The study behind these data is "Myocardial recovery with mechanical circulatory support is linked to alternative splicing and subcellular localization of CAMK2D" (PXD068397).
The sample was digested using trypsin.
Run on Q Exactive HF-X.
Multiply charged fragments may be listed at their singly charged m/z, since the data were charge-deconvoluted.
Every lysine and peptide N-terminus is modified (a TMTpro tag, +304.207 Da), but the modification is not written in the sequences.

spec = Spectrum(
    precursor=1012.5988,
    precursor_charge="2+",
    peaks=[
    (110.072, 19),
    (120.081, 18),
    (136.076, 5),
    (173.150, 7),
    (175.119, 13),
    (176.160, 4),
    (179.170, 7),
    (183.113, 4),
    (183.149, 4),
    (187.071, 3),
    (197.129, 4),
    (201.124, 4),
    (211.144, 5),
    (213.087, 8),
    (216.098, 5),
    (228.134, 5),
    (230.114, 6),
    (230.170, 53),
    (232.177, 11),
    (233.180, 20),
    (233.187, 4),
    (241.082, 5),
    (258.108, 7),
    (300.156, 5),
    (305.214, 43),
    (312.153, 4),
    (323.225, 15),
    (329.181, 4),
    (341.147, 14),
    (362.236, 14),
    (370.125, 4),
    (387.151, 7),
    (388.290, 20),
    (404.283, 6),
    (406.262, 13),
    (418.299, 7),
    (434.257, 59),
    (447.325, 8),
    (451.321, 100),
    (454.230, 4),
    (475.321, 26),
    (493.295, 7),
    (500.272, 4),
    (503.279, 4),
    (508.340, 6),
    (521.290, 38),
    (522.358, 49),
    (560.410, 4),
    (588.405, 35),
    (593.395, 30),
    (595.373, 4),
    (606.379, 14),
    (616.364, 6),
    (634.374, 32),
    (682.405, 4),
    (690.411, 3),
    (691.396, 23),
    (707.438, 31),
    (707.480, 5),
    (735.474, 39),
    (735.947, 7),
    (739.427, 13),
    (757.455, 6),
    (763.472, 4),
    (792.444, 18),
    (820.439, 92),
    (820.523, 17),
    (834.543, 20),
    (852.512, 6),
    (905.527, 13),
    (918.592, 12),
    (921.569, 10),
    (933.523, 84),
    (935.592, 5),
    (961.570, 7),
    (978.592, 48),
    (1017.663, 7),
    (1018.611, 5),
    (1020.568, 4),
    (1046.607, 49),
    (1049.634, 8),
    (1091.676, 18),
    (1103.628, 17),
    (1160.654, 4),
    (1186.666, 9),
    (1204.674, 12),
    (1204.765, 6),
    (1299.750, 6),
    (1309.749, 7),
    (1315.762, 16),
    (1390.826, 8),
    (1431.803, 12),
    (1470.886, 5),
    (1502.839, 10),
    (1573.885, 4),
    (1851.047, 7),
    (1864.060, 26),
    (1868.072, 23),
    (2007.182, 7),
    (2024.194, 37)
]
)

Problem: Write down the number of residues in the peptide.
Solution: 14 residues long.

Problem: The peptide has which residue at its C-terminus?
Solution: Lysine, written K.

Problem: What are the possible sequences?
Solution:
#1 Q(deam)SLGELIGTLNAAK, probability 0.99

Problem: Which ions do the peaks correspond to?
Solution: {"y1": 451.32, "b5": 820.44, "b6": 933.52, "b1": 434.26, "b7": 1046.61, "y2": 522.36, "y7": 978.59, "intact tag": 305.21, "b2": 521.29, "precursor": 2024.19, "b3": 634.37, "y4": 707.44, "y3": 593.40, "b4": 691.40, "y8": 1091.68, "a5": 792.44, "b8": 1103.63, "y5": 820.52, "a3": 606.38, "a6": 905.53, "a1": 406.26, "b9": 1204.67, "b11": 1431.80, "y6": 921.57, "b12": 1502.84, "b9-H2O": 1186.67, "y11": 1390.83, "y7-NH3": 961.57, "a2": 493.30, "b10-H2O": 1299.75, "y9": 1204.77, "b3-H2O": 616.36, "internal-LGE": 300.16, "a7": 1018.61, "internal-LN": 228.13, "internal-TLN": 329.18, "b2-H2O": 503.28, "b13": 1573.89, "internal-SL-H2O": 183.11, "internal-SL": 201.12, "internal-GE": 187.07, "y4-NH3": 690.41}

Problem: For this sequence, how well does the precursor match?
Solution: Against the calculated m/z of 1012.5978, the error is +1.0 ppm.

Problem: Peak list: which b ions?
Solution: b1, b2, b3, b4, b5, b6, b7, b8, b9, b11, b12 and b13.

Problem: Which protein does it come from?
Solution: Triosephosphate isomerase (TPI1, P60174), residues 20 to 33.

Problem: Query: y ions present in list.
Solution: y1, y2, y3, y4, y5, y6, y7, y8, y9 and y11.